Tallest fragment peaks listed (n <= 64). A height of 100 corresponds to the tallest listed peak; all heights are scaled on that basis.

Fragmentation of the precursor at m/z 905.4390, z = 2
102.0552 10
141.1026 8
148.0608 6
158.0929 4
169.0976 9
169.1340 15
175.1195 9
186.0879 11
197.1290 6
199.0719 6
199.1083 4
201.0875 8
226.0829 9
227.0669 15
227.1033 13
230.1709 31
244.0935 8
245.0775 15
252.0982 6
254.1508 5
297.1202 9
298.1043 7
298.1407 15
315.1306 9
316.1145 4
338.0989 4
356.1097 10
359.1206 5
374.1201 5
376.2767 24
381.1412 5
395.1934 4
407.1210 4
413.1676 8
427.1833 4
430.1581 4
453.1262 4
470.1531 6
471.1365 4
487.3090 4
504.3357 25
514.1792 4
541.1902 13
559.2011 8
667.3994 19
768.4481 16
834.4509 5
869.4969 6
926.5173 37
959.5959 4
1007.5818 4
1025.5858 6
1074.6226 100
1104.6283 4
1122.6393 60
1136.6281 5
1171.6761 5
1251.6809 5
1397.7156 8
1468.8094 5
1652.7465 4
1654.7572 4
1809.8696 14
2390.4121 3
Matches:
1) EDENAEPVGTTYQK(+229.16) [99%]
Modifications: a TMT 6/10/11-plex tag on K14 | Molecular formula: C74[13C]4H121N18[15N]O30 | Theoretical neutral mass: 1808.8631 Da | Matched intensity: 66% | Bond coverage: 11 of 13 | From protein: Drebrin (DBN1, Q16643) | Residues: 152-165 | Species: Homo sapiens | Residues the ladder does not order: E1-D2, N4-A5
Assigned peaks: 102.06 -> a1, 158.09 -> internal NA-CO, 169.13 -> internal PV-CO, 186.09 -> internal NA, 197.13 -> internal PV, 199.11 -> internal EP-CO, 201.09 -> internal AE, 226.08 -> internal EN-H2O, 227.07 -> b2-H2O, 227.10 -> internal EP, 230.17 -> whole tag, 244.09 -> internal EN, 245.08 -> b2, 254.15 -> internal PVG, 297.12 -> internal ENA-H2O, 298.14 -> internal AEP, 315.13 -> internal ENA, 356.11 -> b3-H2O, 359.12 -> internal DEN, 374.12 -> b3, 376.28 -> y1, 430.16 -> internal DENA, 470.15 -> b4-H2O, 471.14 -> b4-NH3, 487.31 -> y2-NH3, 504.34 -> y2, 541.19 -> b5-H2O, 559.20 -> b5, 667.40 -> y3, 768.45 -> y4, 869.50 -> y5, 926.52 -> y6, 1007.58 -> y7-H2O, 1025.59 -> y7, 1104.63 -> y8-H2O, 1122.64 -> y8, 1251.68 -> y9, 1809.87 -> p

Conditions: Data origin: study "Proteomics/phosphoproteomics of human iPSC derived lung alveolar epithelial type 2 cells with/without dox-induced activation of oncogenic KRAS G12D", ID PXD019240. This one is from Homo sapiens. The sample: strain: iPSC line with NKX2-1 GFP and SFTPC tdTomato reporters; material: iPSC-derived alveolar epithelial type 2 cells; genotype: doxycycline-inducible KRAS G12D in AAVS1; extract: whole proteome; tmt mix: doxycycline vs vehicle. Digestion: trypsin. Spectra from Q Exactive HF-X. Peaks come from MaxQuant's processed lists, in which most multiply charged fragments are given as 1+.